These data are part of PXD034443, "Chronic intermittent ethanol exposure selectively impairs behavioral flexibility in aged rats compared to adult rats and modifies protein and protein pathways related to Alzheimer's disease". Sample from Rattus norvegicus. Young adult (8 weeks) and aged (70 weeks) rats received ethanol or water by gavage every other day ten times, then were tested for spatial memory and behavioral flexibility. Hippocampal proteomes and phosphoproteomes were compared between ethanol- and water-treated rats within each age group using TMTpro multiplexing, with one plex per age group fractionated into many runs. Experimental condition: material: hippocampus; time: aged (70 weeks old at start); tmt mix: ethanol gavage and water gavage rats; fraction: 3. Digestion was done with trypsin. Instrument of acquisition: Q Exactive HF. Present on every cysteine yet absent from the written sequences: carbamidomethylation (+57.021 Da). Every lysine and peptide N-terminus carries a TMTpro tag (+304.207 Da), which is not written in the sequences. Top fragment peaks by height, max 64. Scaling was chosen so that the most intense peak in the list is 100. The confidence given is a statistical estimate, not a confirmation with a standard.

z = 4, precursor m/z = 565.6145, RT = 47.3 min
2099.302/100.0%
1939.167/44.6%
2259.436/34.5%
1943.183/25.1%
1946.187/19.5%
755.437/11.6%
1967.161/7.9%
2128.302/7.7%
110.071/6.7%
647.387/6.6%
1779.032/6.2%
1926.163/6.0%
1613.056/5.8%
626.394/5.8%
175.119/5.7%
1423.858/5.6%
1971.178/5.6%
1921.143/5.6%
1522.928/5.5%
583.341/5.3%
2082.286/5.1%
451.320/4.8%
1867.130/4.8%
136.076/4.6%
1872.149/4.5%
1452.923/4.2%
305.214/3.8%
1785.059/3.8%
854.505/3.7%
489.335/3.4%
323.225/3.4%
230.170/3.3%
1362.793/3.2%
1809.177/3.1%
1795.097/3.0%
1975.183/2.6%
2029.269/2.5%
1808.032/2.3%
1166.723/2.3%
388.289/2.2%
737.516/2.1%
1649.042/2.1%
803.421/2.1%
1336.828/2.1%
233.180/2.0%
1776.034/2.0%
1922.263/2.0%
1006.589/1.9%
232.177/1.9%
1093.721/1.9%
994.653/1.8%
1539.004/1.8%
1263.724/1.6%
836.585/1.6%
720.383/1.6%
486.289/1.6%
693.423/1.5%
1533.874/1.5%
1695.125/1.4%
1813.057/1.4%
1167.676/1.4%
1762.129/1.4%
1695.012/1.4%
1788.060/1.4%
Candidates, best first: {"KVSAVSKPVLYR": "high"}
Modified residues: only the fixed ones
Chemical formula: C86[13C]21H182N20[15N]6O25
Theoretical neutral mass: 2258.4296 Da
Matched intensity: 21%
Bonds covered: 9 of 11
Source protein: Rho GTPase-activating protein 35 (Arhgap35, P81128)
Location: 1148-1159
Organism: Rattus norvegicus
Order taken from the database: S6-K7, P8-V9
Matched peaks: 136.076 is imm. Y, 175.119 is y1, 305.214 is cleaved tag, 647.387 is y5, 737.516 is b1, 836.585 is b2, 994.653 is b4, 1093.721 is b5, 1166.723 is y7, 1336.828 is y9, 1423.858 is y10, 1522.928 is y11, 1613.056 is b7, 1809.177 is b9, 1922.263 is b10, 2259.436 is parent